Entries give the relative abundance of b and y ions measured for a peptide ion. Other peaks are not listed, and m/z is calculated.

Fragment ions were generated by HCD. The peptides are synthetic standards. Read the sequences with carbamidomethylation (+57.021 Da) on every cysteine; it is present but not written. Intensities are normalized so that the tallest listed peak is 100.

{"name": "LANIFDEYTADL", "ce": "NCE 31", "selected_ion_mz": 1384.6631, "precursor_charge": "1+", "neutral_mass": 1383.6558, "peak_list": [[185.128, 11, "b2"], [247.129, 5, "y2"], [299.171, 100, "b3"], [412.255, 33, "b4"], [559.324, 9, "b5"], [674.351, 12, "b6"], [803.393, 17, "b7"], [966.457, 9, "b8"], [1067.504, 6, "b9"]]}

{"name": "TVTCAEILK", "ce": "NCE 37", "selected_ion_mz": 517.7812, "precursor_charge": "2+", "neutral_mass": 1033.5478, "peak_list": [[147.113, 29, "y1"], [201.123, 57, "b2"], [260.197, 29, "y2"], [367.199, 4, "y6 2+"], [373.281, 25, "y3"], [417.723, 4, "y7 2+"], [502.324, 14, "y4"], [573.361, 36, "y5"], [733.391, 29, "y6"], [834.439, 100, "y7"]]}

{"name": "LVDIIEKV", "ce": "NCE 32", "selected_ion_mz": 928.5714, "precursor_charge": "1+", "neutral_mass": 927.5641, "peak_list": [[213.160, 12, "b2"], [246.181, 20, "y2"], [328.187, 100, "b3"], [375.224, 13, "y3"], [441.271, 58, "b4"], [488.308, 13, "y4"], [554.355, 14, "b5"], [601.392, 7, "y5"], [683.397, 7, "b6"], [716.419, 6, "y6"], [811.492, 2, "b7"]]}

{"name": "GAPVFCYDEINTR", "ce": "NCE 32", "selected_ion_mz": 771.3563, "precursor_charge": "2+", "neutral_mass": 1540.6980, "peak_list": [[129.066, 1, "b2"], [175.119, 6, "y1"], [226.119, 21, "b3"], [276.167, 3, "y2"], [325.187, 7, "b4"], [390.210, 8, "y3"], [472.255, 4, "b5"], [503.294, 10, "y4"], [535.732, 2, "y8 2+"], [609.266, 4, "y9 2+"], [632.336, 24, "y5"], [707.327, 24, "y11 2+"], [747.363, 20, "y6"], [910.427, 38, "y7"], [1070.457, 61, "y8"], [1217.526, 100, "y9"], [1316.594, 17, "y10"], [1413.647, 5, "y11"]]}

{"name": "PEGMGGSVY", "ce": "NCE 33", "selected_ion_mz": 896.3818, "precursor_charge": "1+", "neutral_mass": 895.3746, "peak_list": [[182.081, 4, "y1"], [227.103, 32, "b2"], [281.150, 6, "y2"], [284.124, 100, "b3"], [415.165, 29, "b4"], [425.203, 2, "y4"], [472.186, 13, "b5"], [482.225, 3, "y5"], [529.208, 12, "b6"], [613.265, 4, "y6"], [616.240, 35, "b7"], [670.286, 7, "y7"], [715.308, 20, "b8"], [799.329, 2, "y8"]]}

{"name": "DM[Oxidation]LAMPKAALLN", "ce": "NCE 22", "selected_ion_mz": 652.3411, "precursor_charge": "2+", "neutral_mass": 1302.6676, "peak_list": [[133.061, 34, "y1"], [246.145, 29, "y2"], [263.070, 78, "b2"], [359.229, 4, "y3"], [376.154, 61, "b3"], [430.266, 1, "y4"], [447.191, 100, "b4"], [473.230, 7, "b9 2+"], [521.310, 2, "y10 2+"], [529.772, 52, "b10 2+"], [578.231, 76, "b5"], [586.314, 78, "b11 2+"], [594.828, 4, "y11 2+"], [675.284, 3, "b6"], [726.451, 88, "y7"], [857.491, 47, "y8"], [874.416, 4, "b8"], [928.528, 37, "y9"], [945.453, 20, "b9"], [1041.613, 25, "y10"], [1058.537, 70, "b10"], [1171.621, 15, "b11"]]}

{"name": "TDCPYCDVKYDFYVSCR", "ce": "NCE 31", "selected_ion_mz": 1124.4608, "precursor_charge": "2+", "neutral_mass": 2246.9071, "peak_list": [[175.119, 6, "y1"], [217.082, 3, "b2"], [335.150, 6, "y2"], [377.113, 21, "b3"], [422.182, 35, "y3"], [521.250, 18, "y4"], [684.313, 15, "y5"], [806.350, 15, "y12 2+"], [831.382, 38, "y6"], [887.882, 3, "y13 2+"], [912.286, 9, "b7"], [936.408, 100, "y14 2+"], [946.409, 29, "y7"], [1011.355, 12, "b8"], [1016.424, 100, "y15 2+"], [1109.472, 53, "y8"], [1237.567, 47, "y9"], [1302.513, 3, "b10"], [1336.635, 26, "y10"], [1417.540, 6, "b11"], [1451.662, 21, "y11"], [1611.693, 15, "y12"]]}

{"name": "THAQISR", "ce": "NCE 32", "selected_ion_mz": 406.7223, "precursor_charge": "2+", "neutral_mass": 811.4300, "peak_list": [[175.119, 36, "y1"], [239.114, 33, "b2"], [262.151, 4, "y2"], [310.151, 4, "b3"], [356.198, 29, "y6 2+"], [375.235, 4, "y3"], [438.210, 2, "b4"], [503.294, 23, "y4"], [574.331, 100, "y5"], [711.390, 2, "y6"]]}

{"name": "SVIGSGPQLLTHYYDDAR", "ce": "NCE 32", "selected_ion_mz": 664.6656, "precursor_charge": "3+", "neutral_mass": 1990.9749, "peak_list": [[175.119, 8, "y1"], [187.108, 58, "b2"], [246.156, 72, "y2"], [300.192, 6, "b3"], [361.183, 15, "y3"], [470.201, 4, "y7 2+"], [476.210, 4, "y4"], [520.725, 1, "y8 2+"], [577.267, 5, "y9 2+"], [633.809, 8, "y10 2+"], [639.273, 15, "y5"], [697.839, 3, "y11 2+"], [746.365, 27, "y12 2+"], [774.876, 35, "y13 2+"], [802.337, 22, "y6"], [818.392, 30, "y14 2+"], [846.902, 100, "y15 2+"], [903.444, 52, "y16 2+"], [939.396, 31, "y7"], [1040.443, 43, "y8"], [1153.527, 36, "y9"], [1266.611, 12, "y10"], [1394.670, 2, "y11"]]}